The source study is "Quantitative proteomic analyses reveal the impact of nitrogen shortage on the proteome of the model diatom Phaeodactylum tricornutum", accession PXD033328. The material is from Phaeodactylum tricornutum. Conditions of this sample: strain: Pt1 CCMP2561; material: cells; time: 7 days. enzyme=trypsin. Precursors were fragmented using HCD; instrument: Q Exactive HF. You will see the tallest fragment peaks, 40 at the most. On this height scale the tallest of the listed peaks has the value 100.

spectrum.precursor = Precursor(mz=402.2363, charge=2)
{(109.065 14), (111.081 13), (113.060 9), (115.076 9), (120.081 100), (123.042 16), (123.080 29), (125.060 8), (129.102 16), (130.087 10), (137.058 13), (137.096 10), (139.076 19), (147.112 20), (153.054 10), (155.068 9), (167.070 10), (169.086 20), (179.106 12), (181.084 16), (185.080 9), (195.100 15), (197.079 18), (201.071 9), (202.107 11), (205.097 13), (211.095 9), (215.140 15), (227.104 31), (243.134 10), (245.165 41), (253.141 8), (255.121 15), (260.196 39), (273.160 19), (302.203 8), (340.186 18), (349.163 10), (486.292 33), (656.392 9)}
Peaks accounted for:
ion	m/z
y1	147.112
y2	260.196
y4	486.292
y6	656.392
b2	205.097
y1-H2O	129.102
y1-NH3	130.087
internal LPE	340.186
F immonium	120.081
Suggested sequence: FGLPELK, 98%
Mods: none
Calculated mass: 802.4589 Da
Mass error: -1.0 ppm
Bonds covered: 5 of 6
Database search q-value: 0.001
Species: Phaeodactylum tricornutum
Precursor neutral mass: 802.458 Da
Residues the ladder does not order: P4-E5